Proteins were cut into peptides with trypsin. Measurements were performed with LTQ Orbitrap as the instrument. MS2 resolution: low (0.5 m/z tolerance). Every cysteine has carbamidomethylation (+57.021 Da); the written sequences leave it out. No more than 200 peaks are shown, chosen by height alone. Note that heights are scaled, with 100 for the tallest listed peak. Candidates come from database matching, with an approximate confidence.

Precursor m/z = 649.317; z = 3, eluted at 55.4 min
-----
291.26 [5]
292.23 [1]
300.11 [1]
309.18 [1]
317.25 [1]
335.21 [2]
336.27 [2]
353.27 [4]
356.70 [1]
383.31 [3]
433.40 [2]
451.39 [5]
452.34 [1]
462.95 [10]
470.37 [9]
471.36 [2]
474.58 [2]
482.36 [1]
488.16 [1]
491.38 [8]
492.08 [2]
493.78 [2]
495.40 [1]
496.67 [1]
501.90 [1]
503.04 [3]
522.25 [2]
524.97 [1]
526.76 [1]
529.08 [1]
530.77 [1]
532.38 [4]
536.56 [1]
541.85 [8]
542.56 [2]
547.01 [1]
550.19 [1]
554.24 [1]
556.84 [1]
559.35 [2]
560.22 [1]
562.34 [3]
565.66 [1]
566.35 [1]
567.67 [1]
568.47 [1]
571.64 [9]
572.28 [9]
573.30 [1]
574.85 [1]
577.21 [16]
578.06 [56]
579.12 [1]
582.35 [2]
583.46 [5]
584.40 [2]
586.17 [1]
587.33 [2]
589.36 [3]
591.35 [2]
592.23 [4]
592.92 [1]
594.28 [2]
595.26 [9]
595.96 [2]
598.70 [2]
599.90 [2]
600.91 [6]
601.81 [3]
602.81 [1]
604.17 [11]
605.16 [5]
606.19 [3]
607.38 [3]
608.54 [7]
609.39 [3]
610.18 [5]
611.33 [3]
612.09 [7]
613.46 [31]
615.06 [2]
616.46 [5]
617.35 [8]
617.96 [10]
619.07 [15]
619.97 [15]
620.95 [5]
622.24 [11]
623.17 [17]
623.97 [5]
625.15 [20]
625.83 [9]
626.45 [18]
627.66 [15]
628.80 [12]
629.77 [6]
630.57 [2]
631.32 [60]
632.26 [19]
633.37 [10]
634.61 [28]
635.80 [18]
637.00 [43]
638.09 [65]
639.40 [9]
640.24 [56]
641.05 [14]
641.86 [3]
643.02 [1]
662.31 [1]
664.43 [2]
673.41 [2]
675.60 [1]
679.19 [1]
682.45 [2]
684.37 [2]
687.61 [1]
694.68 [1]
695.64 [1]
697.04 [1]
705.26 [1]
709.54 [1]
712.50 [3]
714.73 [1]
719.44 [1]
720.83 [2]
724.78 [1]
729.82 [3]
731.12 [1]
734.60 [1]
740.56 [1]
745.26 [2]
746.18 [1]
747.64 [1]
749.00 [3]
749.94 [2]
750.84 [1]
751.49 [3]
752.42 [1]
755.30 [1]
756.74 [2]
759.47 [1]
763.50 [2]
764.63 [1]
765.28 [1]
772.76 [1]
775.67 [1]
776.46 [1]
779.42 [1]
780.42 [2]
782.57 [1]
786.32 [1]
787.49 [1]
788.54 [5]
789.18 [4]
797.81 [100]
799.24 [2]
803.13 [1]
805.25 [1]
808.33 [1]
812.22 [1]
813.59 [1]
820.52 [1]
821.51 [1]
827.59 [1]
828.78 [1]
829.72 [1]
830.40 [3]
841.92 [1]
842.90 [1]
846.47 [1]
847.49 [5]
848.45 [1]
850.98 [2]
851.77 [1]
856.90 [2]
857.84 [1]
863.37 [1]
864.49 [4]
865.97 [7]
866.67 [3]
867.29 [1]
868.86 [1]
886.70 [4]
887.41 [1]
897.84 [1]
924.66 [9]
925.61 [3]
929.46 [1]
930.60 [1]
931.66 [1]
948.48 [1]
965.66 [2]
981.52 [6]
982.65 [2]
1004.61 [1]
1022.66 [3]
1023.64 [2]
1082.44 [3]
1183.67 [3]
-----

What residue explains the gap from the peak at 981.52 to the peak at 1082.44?
That is a gap of 100.92, so it matches threonine (T) (residue mass 101.05).

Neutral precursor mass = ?
It comes to 1944.929 Da, via (m/z − 1.00728) × 3.

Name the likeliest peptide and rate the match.
NTHPEALTTGPDELSHAR
Confidence: very strong

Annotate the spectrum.
mz,ion
353.27,b3
383.31,y3
462.95,y8^2+
470.37,y4
471.36,y4 M+1
491.38,y9^2+
541.85,y10^2+
578.06,y16^3+
617.96,b12^2+
622.24,a6
712.50,y6
749.00,y14^2+
763.50,b7
764.63,b7 M+1
797.81,y15^2+
864.49,b8
865.97,y16^2+
924.66,y8
925.61,y8 M+1
981.52,y9
982.65,y9 M+1
1082.44,y10
1183.67,y11

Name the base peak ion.
The peak at m/z 797.81 comes from y15^2+, that is, the last 15 residues (PEALTTGPDELSHAR), charge 2+.

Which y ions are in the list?
y3, y4, y6, y8, y9, y10, y11, y14, y15 and y16.

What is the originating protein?
Polyphosphatidylinositol phosphatase INP52 (INP52, P50942), residues 906 to 923.

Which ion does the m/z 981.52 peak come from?
The ion observed at m/z 981.52 is y9. It represents the last 9 residues (GPDELSHAR), charge 1+.